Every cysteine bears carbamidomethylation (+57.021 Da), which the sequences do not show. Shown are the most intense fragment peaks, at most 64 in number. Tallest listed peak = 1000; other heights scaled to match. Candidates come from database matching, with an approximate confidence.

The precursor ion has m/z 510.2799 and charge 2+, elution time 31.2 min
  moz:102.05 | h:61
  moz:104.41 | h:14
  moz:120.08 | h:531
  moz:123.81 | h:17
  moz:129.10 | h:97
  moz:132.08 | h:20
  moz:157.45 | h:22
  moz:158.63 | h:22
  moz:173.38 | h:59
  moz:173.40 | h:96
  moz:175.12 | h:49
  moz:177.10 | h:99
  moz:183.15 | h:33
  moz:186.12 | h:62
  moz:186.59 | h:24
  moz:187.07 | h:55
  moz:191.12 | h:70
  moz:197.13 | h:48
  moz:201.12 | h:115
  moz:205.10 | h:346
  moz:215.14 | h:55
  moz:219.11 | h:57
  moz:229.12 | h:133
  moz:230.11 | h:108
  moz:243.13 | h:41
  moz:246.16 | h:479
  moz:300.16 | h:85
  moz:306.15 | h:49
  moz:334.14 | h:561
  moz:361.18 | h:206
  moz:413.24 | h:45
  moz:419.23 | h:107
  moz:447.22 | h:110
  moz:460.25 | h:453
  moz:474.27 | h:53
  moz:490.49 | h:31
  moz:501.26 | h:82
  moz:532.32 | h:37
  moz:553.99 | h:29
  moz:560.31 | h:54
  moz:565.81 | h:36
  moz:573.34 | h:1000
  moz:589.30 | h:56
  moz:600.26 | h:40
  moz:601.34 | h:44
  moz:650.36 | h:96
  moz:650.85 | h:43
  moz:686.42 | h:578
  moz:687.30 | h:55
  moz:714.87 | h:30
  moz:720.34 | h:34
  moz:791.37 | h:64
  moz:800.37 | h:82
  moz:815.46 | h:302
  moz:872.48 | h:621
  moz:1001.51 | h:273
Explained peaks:
175.12 → y1 +R
246.16 → y2 +A
361.18 → y3 +D
460.25 → y4 +V
573.34 → y5 +L
686.42 → y6 +I
815.46 → y7 +E
872.48 → y8 +G
205.10 → b2 +FG
334.14 → b3 +E
447.22 → b4 +I
560.31 → b5 +L
177.10 → a2
306.15 → a3
419.23 → a4
187.07 → GE internal
215.14 → EI-CO internal
243.13 → EI internal
300.16 → GEI internal
413.24 → GEIL internal
102.05 → E immonium
120.08 → F immonium
Matches:
1. FGEILVDAR 0.99
Mods: none
Molecular formula: C46H74N12O14
Monoisotopic mass: 1018.5447 Da
Precursor mass error: +0.5 ppm
Bond coverage: 8 of 8
Protein: Phosphoglycerate kinase (pgk, A0A0D8FUS2)
Protein positions: 287-295
Measured neutral mass: 1018.545 Da
Order not fixed by the main ion series: none
Probable co-eluting peptide: VELGKPIAMDEGLR/3 at m/z 509.95, with b2 229.12, y4 474.27, y5 589.30, y6 720.34, y7 791.37, y9 1001.51

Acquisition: The sample under study is from Ferrimicrobium acidiphilum DSM 19497. Sample details: run type: fraction series; strain: DSM 19497; material: cells; fraction: basic reverse phase fraction 08. Cleaved with trypsin. Run on Orbitrap Fusion, fragmented with HCD.